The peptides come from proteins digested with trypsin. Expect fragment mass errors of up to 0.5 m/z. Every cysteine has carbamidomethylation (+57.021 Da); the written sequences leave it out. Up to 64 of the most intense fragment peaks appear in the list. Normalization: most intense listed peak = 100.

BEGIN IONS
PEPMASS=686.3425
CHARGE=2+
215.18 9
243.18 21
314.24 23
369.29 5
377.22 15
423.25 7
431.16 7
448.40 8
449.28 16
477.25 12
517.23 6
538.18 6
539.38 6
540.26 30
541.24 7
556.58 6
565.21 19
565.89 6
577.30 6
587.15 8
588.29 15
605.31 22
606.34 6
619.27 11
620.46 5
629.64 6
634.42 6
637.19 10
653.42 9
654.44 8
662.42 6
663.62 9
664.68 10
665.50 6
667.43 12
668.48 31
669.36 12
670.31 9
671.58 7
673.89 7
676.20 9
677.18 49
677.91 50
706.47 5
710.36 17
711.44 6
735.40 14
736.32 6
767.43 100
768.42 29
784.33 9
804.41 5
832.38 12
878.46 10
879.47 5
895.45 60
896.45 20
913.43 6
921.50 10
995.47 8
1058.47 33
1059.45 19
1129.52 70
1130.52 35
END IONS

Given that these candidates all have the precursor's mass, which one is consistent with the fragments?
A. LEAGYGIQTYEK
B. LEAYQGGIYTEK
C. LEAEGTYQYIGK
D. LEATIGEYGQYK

Candidate B.

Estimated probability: 0.99
Ions assigned: a2 at 215.18 | b2 at 243.18 | b3 at 314.24 | y3 at 377.22 | y8^2 at 448.40 | a4 at 449.28 | b4 at 477.25 | y4 at 540.26 | y4 iso1 at 541.24 | y10^2 at 565.21 | a5 at 577.30 | b5-H2O at 587.15 | b5-NH3 at 588.29 | b5 at 605.31 | b5 iso1 at 606.34 | a6 at 634.42 | y5 at 653.42 | b6 at 662.42 | precursor-H2O^2 at 677.18 | y6 at 710.36 | y6 iso1 at 711.44 | y7 at 767.43 | y7 iso1 at 768.42 | a8 at 804.41 | b8 at 832.38 | y8-NH3 at 878.46 | y8-NH3 iso1 at 879.47 | y8 at 895.45 | y8 iso1 at 896.45 | b9 at 995.47 | y9 at 1058.47 | y9 iso1 at 1059.45 | y10 at 1129.52 | y10 iso1 at 1130.52